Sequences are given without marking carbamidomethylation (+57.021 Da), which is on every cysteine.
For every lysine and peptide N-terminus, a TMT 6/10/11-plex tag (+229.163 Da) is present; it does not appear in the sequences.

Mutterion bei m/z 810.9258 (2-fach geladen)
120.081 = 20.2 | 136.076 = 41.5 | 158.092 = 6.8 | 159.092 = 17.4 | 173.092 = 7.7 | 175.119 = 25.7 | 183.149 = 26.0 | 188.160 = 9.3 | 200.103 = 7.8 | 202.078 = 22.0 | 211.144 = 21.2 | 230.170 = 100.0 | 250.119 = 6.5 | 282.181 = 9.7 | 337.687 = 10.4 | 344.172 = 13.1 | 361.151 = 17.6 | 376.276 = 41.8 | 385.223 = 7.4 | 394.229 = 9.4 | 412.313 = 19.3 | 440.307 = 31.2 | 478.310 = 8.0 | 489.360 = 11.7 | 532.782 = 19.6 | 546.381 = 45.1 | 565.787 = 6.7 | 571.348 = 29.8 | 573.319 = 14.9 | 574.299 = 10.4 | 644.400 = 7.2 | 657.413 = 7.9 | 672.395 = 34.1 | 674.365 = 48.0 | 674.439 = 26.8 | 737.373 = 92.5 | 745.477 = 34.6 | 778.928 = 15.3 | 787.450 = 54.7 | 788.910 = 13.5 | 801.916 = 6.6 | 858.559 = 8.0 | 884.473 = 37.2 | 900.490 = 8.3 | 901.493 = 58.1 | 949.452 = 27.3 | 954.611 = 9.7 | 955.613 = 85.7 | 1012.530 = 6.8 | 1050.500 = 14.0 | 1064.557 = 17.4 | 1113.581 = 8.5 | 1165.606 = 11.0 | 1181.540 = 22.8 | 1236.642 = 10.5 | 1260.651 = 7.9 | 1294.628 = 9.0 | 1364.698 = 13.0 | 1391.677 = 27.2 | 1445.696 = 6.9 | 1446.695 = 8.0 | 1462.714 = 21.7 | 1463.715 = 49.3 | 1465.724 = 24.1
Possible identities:
1) PIMTPDAGTFWR - 99%
Molecular formula: C72[13C]4H114N17[15N]O19S
Precursor error: +2.3 ppm
Explained intensity: 37%
Cleavages seen: 9 of 11
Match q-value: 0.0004
Precursor neutral mass: 1619.837 Da
Order not shown by the fragments: P5-D6, A7-G8
Annotation:
120.081  imm. F
158.092  y1-NH3+
159.092  imm. W
175.119  y1+
230.170  intact tag
344.172  y2-NH3+
412.313  a2+
440.307  b2+
571.348  b3+
644.400  a4+
672.395  b4+
737.373  y6+
801.916  parent-H2O++
884.473  b6+
949.452  y8+
1012.530  b8+
1050.500  y9+
1113.581  b9+
1181.540  y10+
1260.651  b10+
1294.628  y11+

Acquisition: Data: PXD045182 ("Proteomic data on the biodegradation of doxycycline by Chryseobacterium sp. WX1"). Organism(s): Chryseobacterium sp. P567. Cells lysed in 8 M urea/1% SDS with sonication, BCA quantified, reduced, alkylated, digested; peptides TMT-labelled, pooled, fractionated by high-pH C18 UPLC; fractions analysed on Orbitrap Exploris 480. Sample details: strain: WX1; material: cells; time: 24 h; medium: doxycycline degradation medium. Proteins were digested with trypsin. Precursors were fragmented using HCD; instrument: Orbitrap Exploris 480.